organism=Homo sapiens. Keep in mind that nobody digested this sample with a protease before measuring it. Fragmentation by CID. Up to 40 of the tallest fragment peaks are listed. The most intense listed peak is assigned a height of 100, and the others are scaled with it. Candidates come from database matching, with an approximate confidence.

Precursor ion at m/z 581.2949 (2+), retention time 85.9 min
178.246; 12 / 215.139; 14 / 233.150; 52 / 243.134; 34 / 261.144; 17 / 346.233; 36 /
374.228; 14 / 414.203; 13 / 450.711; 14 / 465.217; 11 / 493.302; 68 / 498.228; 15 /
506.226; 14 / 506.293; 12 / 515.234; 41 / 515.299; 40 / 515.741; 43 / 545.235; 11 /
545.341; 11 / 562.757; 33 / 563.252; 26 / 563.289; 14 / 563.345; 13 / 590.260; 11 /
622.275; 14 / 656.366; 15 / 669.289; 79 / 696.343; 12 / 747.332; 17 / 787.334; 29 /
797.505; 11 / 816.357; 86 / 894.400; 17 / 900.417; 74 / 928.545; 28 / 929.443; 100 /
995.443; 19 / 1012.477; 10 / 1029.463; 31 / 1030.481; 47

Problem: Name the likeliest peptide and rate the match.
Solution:
  VYDQYFITL, 99%

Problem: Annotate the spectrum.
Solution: 215.139 [y2-18], 233.150 [y2], 346.233 [y3], 493.302 [y4], 506.226 [b4], 656.366 [y5], 669.289 [b5], 816.357 [b6], 929.443 [b7], 1012.477 [b8-18], 1030.481 [b8]
Probably mixed in: QEVENFFTF (2+, m/z 580.77): 414.203 [y3], 747.332 [b6], 894.400 [b7], 995.443 [b8]